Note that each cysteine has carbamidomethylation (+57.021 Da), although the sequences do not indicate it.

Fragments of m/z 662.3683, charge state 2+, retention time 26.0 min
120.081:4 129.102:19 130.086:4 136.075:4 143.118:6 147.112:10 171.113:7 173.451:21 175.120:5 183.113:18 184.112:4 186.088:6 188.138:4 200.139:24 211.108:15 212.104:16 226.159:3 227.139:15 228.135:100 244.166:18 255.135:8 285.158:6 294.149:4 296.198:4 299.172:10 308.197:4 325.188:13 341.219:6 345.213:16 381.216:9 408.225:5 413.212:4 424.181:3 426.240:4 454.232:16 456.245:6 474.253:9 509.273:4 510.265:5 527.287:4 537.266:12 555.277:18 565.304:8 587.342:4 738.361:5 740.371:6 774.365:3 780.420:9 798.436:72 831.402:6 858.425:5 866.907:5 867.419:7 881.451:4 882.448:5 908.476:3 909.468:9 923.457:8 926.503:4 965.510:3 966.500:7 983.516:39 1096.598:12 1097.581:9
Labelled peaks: 147.112 y1; 244.166 y2; 345.213 y3; 474.253 y4; 587.342 y5; 798.436 y7; 926.503 y8; 983.516 y9; 1096.598 y10; 228.135 b2; 341.219 b3; 129.102 y1-H2O; 130.086 y1-NH3; 227.139 y2-NH3; 456.245 y4-H2O; 780.420 y7-H2O; 908.476 y8-H2O; 909.468 y8-NH3; 965.510 y9-H2O; 966.500 y9-NH3; 211.108 b2-NH3; 381.216 b4-NH3; 509.273 b5-NH3; 200.139 a2; 143.118 internal IG-CO; 171.113 internal IG; 186.088 internal GQ; 212.104 internal PN; 285.158 internal NIG; 299.172 internal IGQ; 325.188 internal PNI; 413.212 internal NIGQ; 454.232 internal PNIE; 555.277 internal PNIET
Putative peptide: LNIGQPNIETPK
Confidence: almost certain, 99%
Modifications: none; Calculated mass: 1322.7194 Da; Bonds covered: 9 of 11; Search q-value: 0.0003

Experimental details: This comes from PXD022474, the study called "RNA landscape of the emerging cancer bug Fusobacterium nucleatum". Derived from Fusobacterium nucleatum subsp. nucleatum ATCC 23726. Proteins alkylated, acetone precipitated and trypsin digested; peptides desalted and analysed by nano LC-MS/MS on an Orbitrap Fusion with PicoView ion source. Experimental condition: strain: ATCC 23726. For digestion, trypsin was used. Fragment spectra were generated by HCD and measured on Orbitrap Fusion.